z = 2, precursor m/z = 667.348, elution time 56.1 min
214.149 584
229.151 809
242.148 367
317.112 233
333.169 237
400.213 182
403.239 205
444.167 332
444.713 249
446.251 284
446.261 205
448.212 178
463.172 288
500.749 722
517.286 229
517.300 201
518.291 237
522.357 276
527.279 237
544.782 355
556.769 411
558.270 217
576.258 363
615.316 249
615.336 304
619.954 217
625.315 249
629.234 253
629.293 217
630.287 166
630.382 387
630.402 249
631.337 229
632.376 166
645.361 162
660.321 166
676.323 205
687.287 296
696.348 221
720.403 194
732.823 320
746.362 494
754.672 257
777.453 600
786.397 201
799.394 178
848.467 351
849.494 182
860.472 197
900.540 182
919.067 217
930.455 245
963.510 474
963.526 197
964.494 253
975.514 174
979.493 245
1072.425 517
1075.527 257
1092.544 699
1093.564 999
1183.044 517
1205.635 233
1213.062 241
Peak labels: 446.261 y4, 517.300 y5 +A, 630.382 y6 +L, 777.453 y7 +F, 963.510 y9 +DA, 1092.544 y10 +E, 1205.635 y11 +L, 242.148 b2 +[Carbamidomethyl]-AL, 1075.527 y10-NH3, 799.394 b7-H2O
Proposed peptides: {"[Carbamidomethyl]-ALEDAFLAIDAK": 0.60}

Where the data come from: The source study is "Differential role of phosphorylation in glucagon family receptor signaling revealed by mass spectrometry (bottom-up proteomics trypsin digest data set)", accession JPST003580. Sample from Homo sapiens. Enzymatic digestion was performed using trypsin.